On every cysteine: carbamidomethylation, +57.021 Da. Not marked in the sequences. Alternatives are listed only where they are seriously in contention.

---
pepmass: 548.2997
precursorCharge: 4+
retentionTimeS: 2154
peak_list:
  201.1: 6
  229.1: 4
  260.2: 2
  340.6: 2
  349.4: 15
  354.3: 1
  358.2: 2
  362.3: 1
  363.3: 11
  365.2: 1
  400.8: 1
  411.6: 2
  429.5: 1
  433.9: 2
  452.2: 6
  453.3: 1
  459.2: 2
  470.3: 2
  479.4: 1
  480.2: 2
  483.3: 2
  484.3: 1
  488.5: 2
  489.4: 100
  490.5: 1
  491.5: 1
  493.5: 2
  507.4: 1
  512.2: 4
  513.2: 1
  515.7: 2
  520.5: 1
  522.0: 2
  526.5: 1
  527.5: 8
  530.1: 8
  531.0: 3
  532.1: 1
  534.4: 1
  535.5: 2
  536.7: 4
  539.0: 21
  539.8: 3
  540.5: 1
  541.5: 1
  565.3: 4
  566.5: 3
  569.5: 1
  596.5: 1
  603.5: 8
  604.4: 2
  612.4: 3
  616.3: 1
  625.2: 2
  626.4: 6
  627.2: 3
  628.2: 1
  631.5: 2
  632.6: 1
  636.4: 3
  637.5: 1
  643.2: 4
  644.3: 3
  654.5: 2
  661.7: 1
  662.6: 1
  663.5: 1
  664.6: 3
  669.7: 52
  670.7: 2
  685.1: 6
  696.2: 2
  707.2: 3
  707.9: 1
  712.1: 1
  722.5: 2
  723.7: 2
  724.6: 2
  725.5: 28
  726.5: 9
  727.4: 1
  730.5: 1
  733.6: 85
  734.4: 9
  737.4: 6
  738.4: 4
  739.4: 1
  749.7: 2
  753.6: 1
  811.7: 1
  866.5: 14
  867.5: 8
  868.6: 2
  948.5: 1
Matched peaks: 260.2 y2 | 530.1 y9²⁺ | 603.5 y10²⁺ | 685.1 y11²⁺ | 733.6 y12²⁺ | 489.4 y12³⁺ | 669.7 y17³⁺ | 626.4 b6 | 725.5 b7 | 363.3 b7²⁺ | 452.2 b4-H2O | 453.3 b4-H2O M+1 | 627.2 b6 M+1 | 726.5 b7 M+1
Likeliest peptide: ALERVGVPYFVSEKPEELK (near certain)
Mods: none
Calculated mass: 2189.1732 Da
Mass error: -1.6 ppm
Bond coverage: 7 of 18
Taxon: Bacillus subtilis
Observed mass: 2189.170 Da
Order not shown by the fragments: A1-L2, E3-G6, V11-E17, L18-K19

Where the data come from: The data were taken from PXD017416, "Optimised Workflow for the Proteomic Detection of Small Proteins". In terms of species, the sample is from Bacillus subtilis subsp. subtilis str. 168. Peptides were produced with trypsin as the protease. The fragmentation method was CID. Fragment m/z values are accurate only to about 0.5.